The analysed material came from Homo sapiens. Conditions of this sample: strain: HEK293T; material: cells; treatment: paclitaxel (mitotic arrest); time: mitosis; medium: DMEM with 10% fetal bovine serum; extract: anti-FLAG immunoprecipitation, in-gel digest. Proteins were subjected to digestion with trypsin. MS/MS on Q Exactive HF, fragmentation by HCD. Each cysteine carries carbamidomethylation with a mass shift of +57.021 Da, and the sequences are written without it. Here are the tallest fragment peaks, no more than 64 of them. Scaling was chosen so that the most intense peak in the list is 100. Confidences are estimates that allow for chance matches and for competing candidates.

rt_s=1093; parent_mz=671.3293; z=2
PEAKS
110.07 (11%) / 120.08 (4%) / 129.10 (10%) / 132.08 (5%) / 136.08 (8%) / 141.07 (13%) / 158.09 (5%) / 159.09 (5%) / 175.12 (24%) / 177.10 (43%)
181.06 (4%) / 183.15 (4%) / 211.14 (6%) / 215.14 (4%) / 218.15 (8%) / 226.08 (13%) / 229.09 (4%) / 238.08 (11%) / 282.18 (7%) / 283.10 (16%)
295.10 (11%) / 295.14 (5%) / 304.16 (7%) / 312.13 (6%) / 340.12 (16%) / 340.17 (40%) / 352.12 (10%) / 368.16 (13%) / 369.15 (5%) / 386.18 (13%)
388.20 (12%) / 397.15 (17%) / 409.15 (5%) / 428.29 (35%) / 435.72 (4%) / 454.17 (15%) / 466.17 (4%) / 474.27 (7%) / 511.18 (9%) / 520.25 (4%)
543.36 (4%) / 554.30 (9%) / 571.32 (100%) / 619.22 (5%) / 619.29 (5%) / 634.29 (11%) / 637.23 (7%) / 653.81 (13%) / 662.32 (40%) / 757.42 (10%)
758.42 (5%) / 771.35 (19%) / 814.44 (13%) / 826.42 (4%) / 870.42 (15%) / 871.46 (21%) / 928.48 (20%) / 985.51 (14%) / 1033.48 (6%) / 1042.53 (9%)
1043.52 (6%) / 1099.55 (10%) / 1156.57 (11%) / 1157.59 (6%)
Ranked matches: none found